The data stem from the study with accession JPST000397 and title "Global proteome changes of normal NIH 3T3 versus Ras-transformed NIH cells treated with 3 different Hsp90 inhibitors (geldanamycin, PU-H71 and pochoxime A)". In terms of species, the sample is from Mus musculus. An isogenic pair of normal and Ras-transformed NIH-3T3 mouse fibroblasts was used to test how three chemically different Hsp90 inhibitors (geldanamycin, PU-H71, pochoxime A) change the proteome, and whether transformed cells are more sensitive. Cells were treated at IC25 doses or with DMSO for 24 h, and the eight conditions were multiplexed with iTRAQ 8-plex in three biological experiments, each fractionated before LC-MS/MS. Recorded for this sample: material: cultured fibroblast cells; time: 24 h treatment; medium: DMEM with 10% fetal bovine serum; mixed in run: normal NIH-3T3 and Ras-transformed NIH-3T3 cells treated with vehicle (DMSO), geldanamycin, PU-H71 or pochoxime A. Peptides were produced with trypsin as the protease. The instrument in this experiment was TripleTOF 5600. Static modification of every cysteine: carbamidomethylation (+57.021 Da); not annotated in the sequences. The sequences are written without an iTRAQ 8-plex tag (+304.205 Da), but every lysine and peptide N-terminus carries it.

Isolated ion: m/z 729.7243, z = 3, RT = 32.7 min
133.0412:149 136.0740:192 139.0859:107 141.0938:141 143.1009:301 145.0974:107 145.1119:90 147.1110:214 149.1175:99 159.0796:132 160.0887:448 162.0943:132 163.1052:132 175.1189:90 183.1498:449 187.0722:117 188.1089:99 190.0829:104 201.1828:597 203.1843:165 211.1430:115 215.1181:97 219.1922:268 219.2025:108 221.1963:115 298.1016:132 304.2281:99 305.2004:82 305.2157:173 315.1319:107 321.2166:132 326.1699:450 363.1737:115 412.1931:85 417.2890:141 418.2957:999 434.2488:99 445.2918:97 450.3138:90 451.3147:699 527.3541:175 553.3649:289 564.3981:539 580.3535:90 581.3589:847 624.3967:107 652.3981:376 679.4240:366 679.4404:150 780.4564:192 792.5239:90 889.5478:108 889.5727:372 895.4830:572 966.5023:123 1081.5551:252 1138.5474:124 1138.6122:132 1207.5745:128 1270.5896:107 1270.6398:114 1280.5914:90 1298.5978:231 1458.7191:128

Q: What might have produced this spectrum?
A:
* LYAQDADGCPIDIK (99%)

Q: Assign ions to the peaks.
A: y1 451.3147, y2 564.3981, y3 679.4240, y4 792.5239, y5 889.5727, y5++ 445.2918, b1 418.2957, b2 581.3589, b3 652.3981, b4 780.4564, b5 895.4830, b6 966.5023, b7 1081.5551, b8 1138.5474, b9 1298.5978, b9-H2O 1280.5914, a2 553.3649, a3 624.3967, internal PI-CO 183.1498, internal DA 187.0722, internal PI 211.1430, internal AQD 315.1319, internal PID 326.1699, Imm-C(cam) 133.0412, Imm-Y 136.0740

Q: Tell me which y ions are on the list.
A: y1, y2, y3, y4 and y5.

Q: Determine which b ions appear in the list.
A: b1, b2, b3, b4, b5, b6, b7, b8 and b9.